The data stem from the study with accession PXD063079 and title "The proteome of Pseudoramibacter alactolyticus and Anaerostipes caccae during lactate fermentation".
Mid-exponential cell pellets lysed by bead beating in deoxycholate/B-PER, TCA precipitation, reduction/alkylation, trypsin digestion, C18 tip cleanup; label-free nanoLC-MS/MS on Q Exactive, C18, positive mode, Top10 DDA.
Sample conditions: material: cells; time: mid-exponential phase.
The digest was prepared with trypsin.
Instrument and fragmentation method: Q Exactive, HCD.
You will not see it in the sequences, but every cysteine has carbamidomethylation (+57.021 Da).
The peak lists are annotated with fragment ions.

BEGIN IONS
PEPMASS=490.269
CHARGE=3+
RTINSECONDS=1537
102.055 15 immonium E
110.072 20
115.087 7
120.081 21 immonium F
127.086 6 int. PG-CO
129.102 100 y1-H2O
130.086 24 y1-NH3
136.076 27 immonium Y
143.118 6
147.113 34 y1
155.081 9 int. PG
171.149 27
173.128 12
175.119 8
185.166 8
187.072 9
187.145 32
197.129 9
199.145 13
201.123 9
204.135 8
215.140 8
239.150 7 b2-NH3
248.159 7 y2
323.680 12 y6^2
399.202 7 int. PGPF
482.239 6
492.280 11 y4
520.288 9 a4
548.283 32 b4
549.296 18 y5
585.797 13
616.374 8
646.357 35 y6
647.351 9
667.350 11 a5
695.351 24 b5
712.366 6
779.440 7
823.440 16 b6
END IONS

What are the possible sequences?
VRYEFKPGPFTK [99%]